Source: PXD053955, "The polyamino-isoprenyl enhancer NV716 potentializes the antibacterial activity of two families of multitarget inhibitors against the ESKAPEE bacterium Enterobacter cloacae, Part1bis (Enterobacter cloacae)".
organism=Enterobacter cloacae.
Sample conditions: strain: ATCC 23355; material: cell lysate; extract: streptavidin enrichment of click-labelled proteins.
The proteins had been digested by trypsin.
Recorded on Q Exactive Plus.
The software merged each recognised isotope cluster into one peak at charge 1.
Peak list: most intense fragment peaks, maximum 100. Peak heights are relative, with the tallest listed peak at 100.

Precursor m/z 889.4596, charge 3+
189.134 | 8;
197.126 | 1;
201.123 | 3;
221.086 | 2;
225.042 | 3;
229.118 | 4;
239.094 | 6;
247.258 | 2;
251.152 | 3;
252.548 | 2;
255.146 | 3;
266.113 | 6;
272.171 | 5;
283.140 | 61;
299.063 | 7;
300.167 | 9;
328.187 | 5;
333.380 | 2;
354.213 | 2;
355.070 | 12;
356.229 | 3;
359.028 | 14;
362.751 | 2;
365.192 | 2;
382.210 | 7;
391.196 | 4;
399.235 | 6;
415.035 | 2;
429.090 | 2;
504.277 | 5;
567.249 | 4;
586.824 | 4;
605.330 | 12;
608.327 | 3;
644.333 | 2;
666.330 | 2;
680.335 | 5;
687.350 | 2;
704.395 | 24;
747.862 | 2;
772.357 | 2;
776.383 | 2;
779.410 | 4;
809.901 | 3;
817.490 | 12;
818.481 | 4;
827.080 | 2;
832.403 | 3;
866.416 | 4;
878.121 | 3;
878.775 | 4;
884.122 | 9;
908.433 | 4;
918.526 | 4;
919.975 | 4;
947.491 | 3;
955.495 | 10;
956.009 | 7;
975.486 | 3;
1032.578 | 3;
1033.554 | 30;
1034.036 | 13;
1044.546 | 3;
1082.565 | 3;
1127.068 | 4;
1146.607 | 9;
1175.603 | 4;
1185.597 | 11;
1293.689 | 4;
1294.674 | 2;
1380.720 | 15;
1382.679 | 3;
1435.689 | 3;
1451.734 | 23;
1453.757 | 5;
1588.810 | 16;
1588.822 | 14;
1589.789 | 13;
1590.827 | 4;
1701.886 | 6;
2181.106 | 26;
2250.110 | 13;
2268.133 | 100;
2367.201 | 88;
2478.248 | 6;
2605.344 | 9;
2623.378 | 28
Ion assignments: 391.20 = y3+ +TDR, 504.28 = y4+ +I, 605.33 = y5+ +T, 704.40 = y6+ +V, 817.49 = y7+ +I, 918.53 = y8+ +T, 1032.58 = y9+ +N, 1146.61 = y10+ +N, 1293.69 = y11+ +F, 1380.72 = y12+ +S, 1451.73 = y13+ +A, 1588.81 = y14+ +H, 1701.89 = y15+ +I, 919.98 = y16++ +H, 955.50 = y17++ +A, 1033.55 = y19++ +GV, 2181.11 = y20+ +D, 2268.13 = y21+ +S, 2367.20 = y22+ +V, 300.17 = b2+ +K(carb)Q, 399.24 = b3+ +V, 608.33 = b11++, 687.35 = b13++ +AS, 2250.11 = y21-H2O+, 1175.60 = y22-NH3++, 2478.25 = y23-NH3+, 283.14 = b2-NH3+, 382.21 = b3-NH3+, 866.42 = b16-NH3++, 272.17 = a2+, 201.12 = VT internal, 251.15 = HI internal, 365.19 = GVAH internal
Interpretation: K(carb)QVSDGVAHIHASFNNTIVTITDR [85%]
Molecular formula: C114H184N36O38 | Precursor mass error: -0.1 ppm | Intensity explained: 65% | Backbone bonds with an ion: 19 of 23 | Species: Enterobacter cloacae | Observed mass: 2665.357 Da | Order not fixed by the main ion series: K1-Q2, G6-V7, T22-R24